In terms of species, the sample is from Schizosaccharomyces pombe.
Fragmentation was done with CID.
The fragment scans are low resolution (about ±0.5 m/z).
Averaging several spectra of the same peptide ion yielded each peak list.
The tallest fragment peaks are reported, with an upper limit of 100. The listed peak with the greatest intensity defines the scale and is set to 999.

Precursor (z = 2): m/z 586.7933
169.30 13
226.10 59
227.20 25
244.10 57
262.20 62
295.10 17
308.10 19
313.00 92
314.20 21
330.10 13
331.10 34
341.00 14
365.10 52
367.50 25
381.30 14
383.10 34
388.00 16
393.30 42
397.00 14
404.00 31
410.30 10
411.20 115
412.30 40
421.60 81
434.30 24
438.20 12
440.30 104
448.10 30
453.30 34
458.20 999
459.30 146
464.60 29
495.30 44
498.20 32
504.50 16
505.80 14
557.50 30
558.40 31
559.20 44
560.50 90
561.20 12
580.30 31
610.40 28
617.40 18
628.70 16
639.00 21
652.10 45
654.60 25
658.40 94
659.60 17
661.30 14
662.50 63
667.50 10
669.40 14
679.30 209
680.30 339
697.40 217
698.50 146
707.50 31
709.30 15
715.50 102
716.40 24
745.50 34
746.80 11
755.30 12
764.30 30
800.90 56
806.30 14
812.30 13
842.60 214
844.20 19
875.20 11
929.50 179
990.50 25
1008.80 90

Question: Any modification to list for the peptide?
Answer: Nope.

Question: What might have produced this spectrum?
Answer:
1. QDSPSTVPVDK (confidence 99%)

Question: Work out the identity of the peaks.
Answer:
226.10 → b2-18
262.20 → y2
313.00 → b3-18
331.10 → b3
411.20 → b4-17
412.30 → b4-17 M+1
440.30 → y4-18
458.20 → y4
459.30 → y4 M+1
498.20 → b5-17
658.40 → y6
659.60 → y6 M+1
697.40 → b7-18
715.50 → b7
716.40 → b7 M+1
745.50 → y7
842.60 → y8
929.50 → y9

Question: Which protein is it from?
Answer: Protein app1 (app1, Q9P7E8), residues 380 to 390.

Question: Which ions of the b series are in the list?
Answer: b3 and b7.

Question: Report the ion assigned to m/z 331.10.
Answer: mz=331.10; ion=b3; description=the first 3 residues (QDS), charge 1+

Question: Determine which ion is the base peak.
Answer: The signal at m/z 458.20 corresponds to y4, namely the last 4 residues (PVDK), charge 1+.